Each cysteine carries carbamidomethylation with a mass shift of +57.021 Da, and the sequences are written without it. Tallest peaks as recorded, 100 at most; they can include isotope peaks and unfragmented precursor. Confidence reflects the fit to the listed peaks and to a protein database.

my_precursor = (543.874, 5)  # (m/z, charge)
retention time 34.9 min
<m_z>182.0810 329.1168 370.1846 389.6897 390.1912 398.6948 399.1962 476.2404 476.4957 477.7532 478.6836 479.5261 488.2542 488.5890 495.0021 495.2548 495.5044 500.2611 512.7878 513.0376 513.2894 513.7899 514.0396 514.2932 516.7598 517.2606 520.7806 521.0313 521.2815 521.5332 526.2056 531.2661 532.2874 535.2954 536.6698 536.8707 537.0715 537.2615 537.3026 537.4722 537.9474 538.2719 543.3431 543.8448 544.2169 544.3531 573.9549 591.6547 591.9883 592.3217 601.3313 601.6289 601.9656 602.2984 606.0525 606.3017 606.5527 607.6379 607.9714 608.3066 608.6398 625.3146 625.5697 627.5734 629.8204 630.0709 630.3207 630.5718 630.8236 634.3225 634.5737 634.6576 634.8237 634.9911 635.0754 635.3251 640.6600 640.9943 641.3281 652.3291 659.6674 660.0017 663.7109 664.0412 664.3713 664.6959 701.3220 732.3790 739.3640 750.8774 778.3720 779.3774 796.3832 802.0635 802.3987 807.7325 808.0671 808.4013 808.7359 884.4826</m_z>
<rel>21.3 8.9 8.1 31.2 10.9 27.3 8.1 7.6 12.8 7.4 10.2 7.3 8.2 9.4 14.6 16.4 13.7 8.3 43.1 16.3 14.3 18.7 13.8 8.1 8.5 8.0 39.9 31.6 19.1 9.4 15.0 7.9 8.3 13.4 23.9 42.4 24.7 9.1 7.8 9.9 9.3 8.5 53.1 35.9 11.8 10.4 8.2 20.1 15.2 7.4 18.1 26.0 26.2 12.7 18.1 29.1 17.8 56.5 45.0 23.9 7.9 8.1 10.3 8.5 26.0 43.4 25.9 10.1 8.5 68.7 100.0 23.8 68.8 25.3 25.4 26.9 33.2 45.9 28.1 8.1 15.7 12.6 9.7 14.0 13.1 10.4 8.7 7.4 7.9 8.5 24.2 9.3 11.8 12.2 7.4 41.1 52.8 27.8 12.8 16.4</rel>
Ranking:
  VRSADGDEGGRHQLIGATVGSDNKLY (confidence 0.99)
Mods: none
Chemical formula: C113H183N37O41
Monoisotopic mass: 2714.3372 Da
Intensity explained: 34%
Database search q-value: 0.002
Precursor neutral mass: 2714.334 Da
What each peak is: y1 at 182.0810; y4 at 537.3026; y5 at 652.3291; y6 at 739.3640; y6^2+ at 370.1846; y7 at 796.3832; y7^2+ at 398.6948; b7 at 701.3220; b15^3+ at 531.2661; b17^3+ at 573.9549; b18^3+ at 607.6379; b19^3+ at 640.6600; b20^3+ at 659.6674; b24^3+ at 807.7325; y5-H2O at 634.3225; y7-H2O at 778.3720; y7-H2O^2+ at 389.6897; y7-H2O^2+ iso1 at 390.1912; y7^2+ iso1 at 399.1962; b18^3+ iso1 at 607.9714; b18^3+ iso2 at 608.3066; b18^3+ iso3 at 608.6398; b19^3+ iso1 at 640.9943; b19^3+ iso2 at 641.3281; b20^3+ iso1 at 660.0017; y7-H2O iso1 at 779.3774; b24^3+ iso1 at 808.0671; b24^3+ iso2 at 808.4013; b24^3+ iso3 at 808.7359

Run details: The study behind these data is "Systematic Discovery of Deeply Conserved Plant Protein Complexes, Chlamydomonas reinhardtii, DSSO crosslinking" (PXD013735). The sample was obtained from Chlamydomonas reinhardtii. The sample: run type: fraction series; strain: UTEX 90; material: whole-cell native extract; treatment: DSSO crosslinking (0.5 mM, 1 hour); extract: size exclusion chromatography fraction of native extract; fraction: SEC fraction 6. For digestion, chymotrypsin was used. Spectra from Orbitrap Fusion Lumos, fragmentation method CID.